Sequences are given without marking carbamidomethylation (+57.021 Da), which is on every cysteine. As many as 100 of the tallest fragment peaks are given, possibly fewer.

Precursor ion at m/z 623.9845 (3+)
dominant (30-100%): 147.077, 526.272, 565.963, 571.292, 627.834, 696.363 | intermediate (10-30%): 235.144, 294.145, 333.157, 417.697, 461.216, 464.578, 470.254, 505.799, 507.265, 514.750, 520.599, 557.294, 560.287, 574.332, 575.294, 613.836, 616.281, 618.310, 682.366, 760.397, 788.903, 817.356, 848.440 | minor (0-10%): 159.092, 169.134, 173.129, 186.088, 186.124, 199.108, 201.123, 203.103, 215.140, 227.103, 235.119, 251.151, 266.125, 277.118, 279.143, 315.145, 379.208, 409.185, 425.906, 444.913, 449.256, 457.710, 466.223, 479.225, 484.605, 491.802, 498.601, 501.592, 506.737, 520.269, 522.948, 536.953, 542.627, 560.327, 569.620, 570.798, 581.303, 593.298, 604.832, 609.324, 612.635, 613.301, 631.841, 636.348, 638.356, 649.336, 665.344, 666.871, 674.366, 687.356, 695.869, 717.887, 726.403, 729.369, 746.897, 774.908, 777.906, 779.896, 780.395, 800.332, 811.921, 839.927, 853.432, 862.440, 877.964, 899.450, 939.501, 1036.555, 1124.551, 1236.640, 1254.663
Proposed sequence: EDRRYNPPIIHQGFQ
Reliability: 99%
Next best: none in contention
Modifications: none | Chemical formula: C83H124N26O24 | Mass error: +1.9 ppm | Intensity explained: 53% | Taxon: Mus musculus | Measured neutral mass: 1868.932 Da
Fragment annotation: y1 (147.077); internal QG (186.088); internal IH (251.151); internal HQ (266.125); y2-NH3 (277.118); b4(2+) (279.143); y2 (294.145); y3-H2O (333.157); internal IHQ (379.208); b6-NH3(2+) (409.185); b6(2+) (417.697); b7-NH3(2+) (457.710); y4-H2O (461.216); b7(2+) (466.223); y8(2+) (470.254); y4 (479.225); b8(2+) (514.750); y13(3+) (542.627); b9(2+) (571.292); y5 (616.281); prec-NH3(3+) (618.310); b10(2+) (627.834); b11-H2O(2+) (687.356); b11(2+) (696.363); y6 (729.369); b12(2+) (760.397); b13-H2O(2+) (779.896); b13-NH3(2+) (780.395); b13(2+) (788.903); b6-NH3 (817.356); b14-H2O(2+) (853.432); b14(2+) (862.440); y8 (939.501); y9 (1036.555); b9-NH3 (1124.551); b10-H2O (1236.640); b10 (1254.663)

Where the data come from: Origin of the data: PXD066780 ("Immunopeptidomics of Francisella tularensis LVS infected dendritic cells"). Enzyme field: none; sample not digested. The instrument in this experiment was Q Exactive.